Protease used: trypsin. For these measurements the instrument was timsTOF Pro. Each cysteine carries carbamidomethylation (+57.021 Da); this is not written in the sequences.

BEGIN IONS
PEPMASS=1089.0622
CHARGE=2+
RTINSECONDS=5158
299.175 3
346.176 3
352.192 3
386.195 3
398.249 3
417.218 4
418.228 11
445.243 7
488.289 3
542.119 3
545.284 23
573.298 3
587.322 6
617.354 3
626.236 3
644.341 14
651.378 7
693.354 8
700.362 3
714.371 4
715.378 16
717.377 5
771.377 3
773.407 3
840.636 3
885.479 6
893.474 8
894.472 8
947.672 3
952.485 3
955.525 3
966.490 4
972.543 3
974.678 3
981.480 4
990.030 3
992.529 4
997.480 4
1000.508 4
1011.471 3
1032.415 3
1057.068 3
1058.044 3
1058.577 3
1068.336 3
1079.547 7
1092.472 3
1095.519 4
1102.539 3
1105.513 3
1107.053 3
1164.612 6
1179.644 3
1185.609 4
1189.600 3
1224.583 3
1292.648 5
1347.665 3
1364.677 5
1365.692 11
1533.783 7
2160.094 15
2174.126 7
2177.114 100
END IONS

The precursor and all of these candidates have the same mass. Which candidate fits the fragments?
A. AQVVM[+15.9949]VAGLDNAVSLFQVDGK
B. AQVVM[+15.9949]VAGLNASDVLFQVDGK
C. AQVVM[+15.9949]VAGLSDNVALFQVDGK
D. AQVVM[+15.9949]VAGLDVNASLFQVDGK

A, peptide AQVVM[+15.9949]VAGLDNAVSLFQVDGK. The counts of b and y ions that match are 13 for A, 9 for B, 9 for C and 11 for D.

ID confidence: 99%
Peak labels: 2177.114 -> prec, 545.284 -> b5, 715.378 -> b7, 644.341 -> b6, 418.228 -> y4, 894.472 -> y8 isotope, 893.474 -> y8, 693.354 -> y6, 445.243 -> int. VVM[+15.9949]V, 1533.783 -> y15, 651.378 -> b7-CH4SO, 885.479 -> b9, 1292.648 -> y12, 992.529 -> y9, 417.218 -> int. VM[+15.9949]VA, 1185.609 -> b12, 1000.508 -> b10, 346.176 -> int. VVM[+15.9949], 1057.068 -> prec-CH4SO^2, 488.289 -> int. LFQV, 299.175 -> b3